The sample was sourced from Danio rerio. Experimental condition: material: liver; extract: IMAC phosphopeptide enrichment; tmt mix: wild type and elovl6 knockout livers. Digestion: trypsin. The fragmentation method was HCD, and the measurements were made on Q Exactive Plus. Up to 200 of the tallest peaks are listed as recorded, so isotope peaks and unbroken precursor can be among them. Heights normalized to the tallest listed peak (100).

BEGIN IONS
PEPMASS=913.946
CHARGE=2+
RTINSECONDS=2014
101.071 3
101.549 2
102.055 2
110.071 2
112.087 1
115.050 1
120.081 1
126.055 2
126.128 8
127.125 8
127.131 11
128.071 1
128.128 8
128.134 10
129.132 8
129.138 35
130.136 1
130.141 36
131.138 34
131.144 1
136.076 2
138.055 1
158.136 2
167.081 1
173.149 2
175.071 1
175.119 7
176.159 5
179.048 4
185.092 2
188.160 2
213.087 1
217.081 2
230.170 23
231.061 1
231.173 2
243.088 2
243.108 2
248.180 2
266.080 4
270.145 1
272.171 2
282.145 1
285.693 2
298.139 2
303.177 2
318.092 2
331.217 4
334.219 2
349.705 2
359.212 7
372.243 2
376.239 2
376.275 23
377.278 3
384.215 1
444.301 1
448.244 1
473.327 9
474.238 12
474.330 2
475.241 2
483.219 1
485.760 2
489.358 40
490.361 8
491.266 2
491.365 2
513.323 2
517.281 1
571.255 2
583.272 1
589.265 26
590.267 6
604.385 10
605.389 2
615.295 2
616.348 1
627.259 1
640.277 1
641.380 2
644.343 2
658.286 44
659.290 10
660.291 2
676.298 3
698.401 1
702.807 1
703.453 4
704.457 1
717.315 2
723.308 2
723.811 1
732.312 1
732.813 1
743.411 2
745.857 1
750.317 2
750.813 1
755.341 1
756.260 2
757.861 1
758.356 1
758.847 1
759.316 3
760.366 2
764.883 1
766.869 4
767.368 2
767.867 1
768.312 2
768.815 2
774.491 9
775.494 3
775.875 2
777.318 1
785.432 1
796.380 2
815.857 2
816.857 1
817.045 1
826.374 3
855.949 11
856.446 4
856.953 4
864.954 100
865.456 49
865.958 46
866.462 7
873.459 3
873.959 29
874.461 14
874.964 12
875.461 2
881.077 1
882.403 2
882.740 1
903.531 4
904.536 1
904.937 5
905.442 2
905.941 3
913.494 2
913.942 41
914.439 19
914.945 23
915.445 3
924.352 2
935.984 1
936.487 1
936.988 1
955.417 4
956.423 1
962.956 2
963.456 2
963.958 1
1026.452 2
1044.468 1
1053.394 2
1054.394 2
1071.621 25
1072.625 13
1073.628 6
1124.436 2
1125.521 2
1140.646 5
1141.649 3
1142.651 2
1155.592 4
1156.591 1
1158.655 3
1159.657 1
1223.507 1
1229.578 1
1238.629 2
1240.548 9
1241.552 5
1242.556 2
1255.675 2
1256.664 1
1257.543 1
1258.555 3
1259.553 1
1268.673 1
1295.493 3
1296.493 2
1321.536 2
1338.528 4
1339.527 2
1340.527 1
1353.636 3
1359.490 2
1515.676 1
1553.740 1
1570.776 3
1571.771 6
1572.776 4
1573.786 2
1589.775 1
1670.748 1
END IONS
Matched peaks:
| m/z | ion |
|---|---|
| 376.275 | y1 +K[TMT6plex] |
| 489.358 | y2 +I |
| 604.385 | y3 +D |
| 703.453 | y4 +V |
| 774.491 | y5 +A |
| 903.531 | y6 +E |
| 1071.621 | y8 +PA |
| 1238.629 | y9 +S[Phospho] |
| 1353.636 | y10 +D |
| 359.212 | b1 +[TMT6plex]-E |
| 474.238 | b2 +D |
| 589.265 | b3 +D |
| 756.260 | b4 +S[Phospho] |
| 924.352 | b6 +PA |
| 1053.394 | b7 +E |
| 1124.436 | b8 +A |
| 1223.507 | b9 +V |
| 1338.528 | b10 +D |
| 1140.646 | y9-98 |
| 1255.675 | y10-98 |
| 571.255 | b3-18 |
| 658.286 | b4-98 |
| 755.341 | b5-98 |
| 826.374 | b6-98 |
| 955.417 | b7-98 |
| 1026.452 | b8-98 |
| 1125.521 | b9-98 |
| 1240.548 | b10-98 |
| 331.217 | a1 |
| 864.954 | precursor-98^2 |
| 904.937 | precursor-18^2 |
| 913.942 | precursor^2 |
| 231.061 | DD internal |
| 298.139 | PAE internal |
| 583.272 | PAEAVD internal |
| 102.055 | immonium E |
| 230.170 | cleaved tag |
| 126.128 | reporter |
| 127.125 | reporter |
| 127.131 | reporter |
| 128.128 | reporter |
| 128.134 | reporter |
| 129.132 | reporter |
| 129.138 | reporter |
| 130.136 | reporter |
| 130.141 | reporter |
| 131.138 | reporter |
| 131.144 | reporter |
| 231.173 | cleaved tag 13C |
| 377.278 | y1 13C |
| 475.241 | b2 13C |
| 490.361 | y2 13C |
| 491.365 | y2 13C2 |
| 590.267 | b3 13C |
| 605.389 | y3 13C |
| 659.290 | b4-98 13C |
| 660.291 | b4-98 13C2 |
| 704.457 | y4 13C |
| 775.494 | y5 13C |
| 865.456 | precursor-98^2 13C |
| 865.958 | precursor-98^2 13C2 |
| 866.462 | precursor-98^2 13C3 |
| 904.536 | y6 13C |
| 905.442 | precursor-18^2 13C |
| 905.941 | precursor-18^2 13C2 |
| 914.439 | precursor^2 13C |
| 914.945 | precursor^2 13C2 |
| 915.445 | precursor^2 13C3 |
| 956.423 | b7-98 13C |
| 1054.394 | b7 13C |
| 1072.625 | y8 13C |
| 1073.628 | y8 13C2 |
| 1141.649 | y9-98 13C |
| 1142.651 | y9-98 13C2 |
| 1241.552 | b10-98 13C |
| 1242.556 | b10-98 13C2 |
| 1339.527 | b10 13C |
| 1340.527 | b10 13C2 |
Peptide call: [TMT6plex]-EDDS[Phospho]PAEAVDIK[TMT6plex]
Certainty: 99%
Mods: a TMT 6/10/11-plex tag on the N-terminus, phosphorylation on S4 and a TMT 6/10/11-plex tag on K12
Calculated mass: 1825.8752 Da
Explained intensity: 73%
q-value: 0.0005
Protein's organism: Danio rerio
Measured neutral mass: 1825.877 Da
Order not shown by the fragments: P5-A6